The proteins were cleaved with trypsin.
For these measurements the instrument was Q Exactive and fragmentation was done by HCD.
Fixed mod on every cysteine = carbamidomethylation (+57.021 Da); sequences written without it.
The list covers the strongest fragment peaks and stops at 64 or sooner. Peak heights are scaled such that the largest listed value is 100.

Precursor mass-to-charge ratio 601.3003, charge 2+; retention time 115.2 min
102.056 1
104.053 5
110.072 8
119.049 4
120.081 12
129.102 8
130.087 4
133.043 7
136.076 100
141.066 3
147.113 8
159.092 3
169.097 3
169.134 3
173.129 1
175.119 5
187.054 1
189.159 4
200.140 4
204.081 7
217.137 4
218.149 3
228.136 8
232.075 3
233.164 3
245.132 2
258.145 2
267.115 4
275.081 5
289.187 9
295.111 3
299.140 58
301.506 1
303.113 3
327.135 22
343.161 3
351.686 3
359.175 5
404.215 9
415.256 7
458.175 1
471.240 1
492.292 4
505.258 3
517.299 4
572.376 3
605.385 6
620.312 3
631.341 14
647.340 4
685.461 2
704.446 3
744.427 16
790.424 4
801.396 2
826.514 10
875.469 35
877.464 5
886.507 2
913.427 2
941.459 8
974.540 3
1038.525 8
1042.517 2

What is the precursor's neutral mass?
That works out to 1200.586 Da: (m/z − 1.00728) × 2.

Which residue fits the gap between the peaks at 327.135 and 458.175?
Between the peaks lies a gap of 131.040, matching methionine (M), for which the residue mass is 131.040.

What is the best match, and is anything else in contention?
YYMLNIDAAK
P(correct): 99%

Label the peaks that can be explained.
- 104.053: immonium M
- 129.102: y1-H2O
- 130.087: y1-NH3
- 136.076: immonium Y
- 147.113: y1
- 200.140: y2-H2O
- 217.137: internal ML-CO
- 218.149: y2
- 228.136: internal LN
- 245.132: internal ML
- 267.115: internal YM-CO
- 289.187: y3
- 295.111: internal YM
- 299.140: a2
- 327.135: b2
- 343.161: internal NID
- 359.175: internal MLN
- 404.215: y4
- 458.175: b3
- 517.299: y5
- 631.341: y6
- 744.427: y7
- 875.469: y8
- 1038.525: y9

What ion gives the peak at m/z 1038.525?
That's y9 at m/z 1038.525, in other words the last 9 residues (YMLNIDAAK), charge 1+.

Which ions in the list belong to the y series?
y1, y2, y3, y4, y5, y6, y7, y8 and y9.

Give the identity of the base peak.
It is immonium Y at m/z 136.076: the immonium ion of tyrosine.

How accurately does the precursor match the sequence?
With a calculated m/z of 601.2997, the error comes to +1.0 ppm.